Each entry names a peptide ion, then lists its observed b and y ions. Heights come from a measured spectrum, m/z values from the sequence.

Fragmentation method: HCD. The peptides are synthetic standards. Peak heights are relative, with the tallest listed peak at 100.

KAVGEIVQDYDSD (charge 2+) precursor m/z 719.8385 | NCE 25
134.045 <11> y1
200.139 <6> b2
221.077 <100> y2
299.208 <23> b3
336.104 <31> y3
349.216 <3> b7^2
356.229 <3> b4
413.245 <3> b8^2
470.759 <14> b9^2
485.272 <33> b5
499.167 <12> y4
552.290 <5> b10^2
598.356 <58> b6
609.804 <28> b11^2
614.194 <14> y5
653.320 <32> b12^2
697.424 <80> b7
742.253 <28> y6
825.483 <52> b8
841.321 <15> y7
940.510 <55> b9
954.405 <5> y8
1103.573 <44> b10
1140.469 <4> y10
1218.600 <50> b11
1239.538 <2> y11
1305.632 <1> b12

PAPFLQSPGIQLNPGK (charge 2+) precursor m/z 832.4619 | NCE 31
147.113 <7> y1
169.097 <22> b2
204.134 <11> y2
266.150 <7> b3
301.187 <100> y3
413.218 <21> b4
415.230 <24> y4
462.269 <4> y9^2
505.785 <2> y10^2
526.302 <17> b5
528.314 <12> y5
569.814 <1> y11^2
626.356 <4> y12^2
654.361 <15> b6
656.373 <13> y6
741.393 <13> b7
748.417 <74> y14^2
769.457 <2> y7
783.936 <8> y15^2
826.478 <7> y8
838.446 <5> b8
895.467 <2> b9
923.531 <79> y9
1008.551 <5> b10
1010.563 <60> y10
1136.610 <5> b11
1138.621 <25> y11
1249.694 <3> b12
1251.706 <21> y12
1363.737 <6> b13
1398.774 <6> y13
1495.827 <7> y14
1566.864 <1> y15

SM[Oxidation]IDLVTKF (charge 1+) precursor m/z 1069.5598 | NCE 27
235.075 <34> b2
294.181 <17> y2
348.159 <14> b3
395.229 <39> y3
463.186 <100> b4
494.297 <30> y4
576.270 <95> b5
607.381 <33> y5
675.338 <70> b6
722.408 <15> y6
776.386 <44> b7
835.492 <14> y7

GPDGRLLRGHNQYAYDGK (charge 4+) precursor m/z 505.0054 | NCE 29
147.113 <15> y1
155.081 <4> b2
204.134 <86> y2
241.616 <3> y4^2
242.119 <1> b5^2
270.108 <4> b3
277.134 <2> y5^2
319.161 <20> y3
353.865 <4> b10^3
358.666 <3> y6^2
391.879 <22> b11^3
422.695 <1> y7^2
433.254 <2> b8^2
434.566 <100> b12^3
461.764 <2> b9^2
479.717 <2> y8^2
482.225 <41> y4
483.231 <15> b5
488.920 <29> b13^3
512.599 <22> b14^3
530.294 <64> b10^2
553.262 <59> y5
566.953 <1> b15^3
583.304 <7> y15^3
587.315 <46> b11^2
605.296 <27> b16^3
621.647 <14> y16^3
624.303 <1> b17^3
651.345 <49> b12^2
653.998 <1> y17^3
716.325 <31> y6
732.876 <12> b13^2
768.395 <18> b14^2
844.384 <2> y7
849.927 <3> b15^2

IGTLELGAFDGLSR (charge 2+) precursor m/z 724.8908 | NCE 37
171.113 <20> b2
175.119 <15> y1
262.151 <7> y2
272.160 <35> b3
375.235 <2> y3
383.198 <14> y7^2
385.245 <3> b4
432.257 <100> y4
514.287 <5> b5
547.283 <10> y5
694.352 <18> y6
765.389 <17> y7
822.410 <97> y8
935.495 <61> y9
1064.537 <39> y10
1074.547 <1> b11
1177.621 <10> y11
1278.669 <2> y12
1335.690 <6> y13

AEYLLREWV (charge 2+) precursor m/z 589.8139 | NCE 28
118.086 <9> y1
201.087 <54> b2
304.166 <7> y2
364.150 <34> b3
373.713 <1> b6^2
408.242 <1> y6^2
433.208 <1> y3
477.234 <8> b4
489.774 <8> y7^2
531.274 <2> b8^2
589.309 <32> y4
590.318 <10> b5
702.393 <80> y5
746.420 <9> b6
815.477 <59> y6
875.462 <29> b7
978.541 <100> y7
1061.542 <16> b8
1107.583 <3> y8

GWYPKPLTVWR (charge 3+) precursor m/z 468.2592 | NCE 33
175.119 <8> y1
230.637 <1> y3^2
244.108 <45> b2
361.198 <10> y2
386.229 <12> y6^2
407.171 <1> b3
450.277 <12> y7^2
460.267 <9> y3
498.803 <7> y8^2
561.314 <17> y4
580.335 <15> y9^2
674.398 <8> y5
771.451 <100> y6
899.546 <9> y7
996.599 <2> y8

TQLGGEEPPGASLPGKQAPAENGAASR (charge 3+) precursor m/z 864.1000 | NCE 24
175.119 <1> y1
230.114 <29> b2
343.198 <9> b3
400.219 <2> b4
436.715 <2> y9^2
457.241 <1> b5
575.290 <3> y6
586.283 <4> b6
628.821 <1> y13^2
677.347 <24> y14^2
715.326 <11> b7
733.889 <4> y15^2
777.405 <7> y16^2
812.378 <3> b8
824.420 <2> b17^2
841.434 <4> y18^2
859.939 <4> b18^2
872.422 <18> y9
889.961 <10> y19^2
938.487 <100> y20^2
943.459 <4> y10
1003.008 <17> y21^2
1067.530 <5> y22^2
1071.518 <4> y11
1096.041 <12> y23^2
1124.551 <37> y24^2
1181.093 <29> y25^2
1237.606 <2> b13
1353.687 <4> y14

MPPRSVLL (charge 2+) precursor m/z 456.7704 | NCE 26
132.102 <20> y1
229.101 <10> b2
245.186 <7> y2
334.681 <4> b6^2
342.724 <2> y6^2
391.250 <60> y7^2
587.388 <2> y5
668.355 <16> b6
684.440 <100> y6
781.493 <63> y7

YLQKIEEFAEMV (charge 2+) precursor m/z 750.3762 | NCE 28
118.086 <24> y1
249.127 <100> y2
277.155 <22> b2
405.213 <22> b3
526.277 <11> b8^2
533.308 <8> b4
561.795 <20> b9^2
626.316 <12> b10^2
646.392 <16> b5
775.435 <26> b6
904.477 <28> b7
1051.546 <30> b8
1095.539 <6> y9
1251.626 <67> b10

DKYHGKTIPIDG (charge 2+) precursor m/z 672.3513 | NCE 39
191.066 <25> y2
244.129 <52> b2
304.150 <19> y3
401.203 <100> y4
407.193 <37> b3
415.711 <5> b7^2
472.253 <12> b8^2
514.287 <8> y5
520.780 <17> b9^2
544.251 <51> b4
601.273 <20> b5
615.335 <6> y6
729.368 <25> b6
800.451 <11> y8
830.416 <18> b7
937.510 <8> y9
943.500 <45> b8

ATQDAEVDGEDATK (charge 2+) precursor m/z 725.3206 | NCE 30
147.113 <4> y1
173.092 <10> b2
248.160 <6> y2
301.151 <2> b3
319.198 <7> y3
416.178 <17> b4
434.225 <8> y4
487.215 <8> b5
563.267 <2> y5
616.257 <10> b6
620.289 <23> y6
639.278 <7> y12^2
689.802 <2> y13^2
715.326 <3> b7
735.316 <100> y7
834.384 <70> y8
963.427 <38> y9
1034.464 <31> y10
1149.491 <44> y11
1277.549 <6> y12

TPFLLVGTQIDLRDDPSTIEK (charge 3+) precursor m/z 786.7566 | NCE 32
147.113 <33> y1
199.108 <41> b2
276.155 <37> y2
346.176 <75> b3
389.239 <24> y3
459.260 <53> b4
490.287 <10> y4
572.344 <29> b5
577.319 <5> y5
587.309 <36> y10^2
644.823 <3> y11^2
671.413 <8> b6
674.372 <100> y6
701.365 <3> y12^2
765.394 <4> y13^2
789.399 <6> y7
815.918 <13> y14^2
842.949 <4> b15^2
844.429 <88> y15^2
893.963 <85> y16^2
904.426 <4> y8
950.505 <65> y17^2
1007.047 <28> y18^2
1060.527 <5> y9
1080.581 <19> y19^2
1173.611 <12> y10
1288.638 <10> y11
1401.722 <4> y12
1529.781 <3> y13
1687.850 <5> y15

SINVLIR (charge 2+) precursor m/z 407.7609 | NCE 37
175.119 <44> y1
201.123 <18> b2
288.203 <15> y2
315.166 <7> b3
401.287 <29> y3
414.235 <1> b4
500.355 <21> y4
614.398 <100> y5
727.482 <1> y6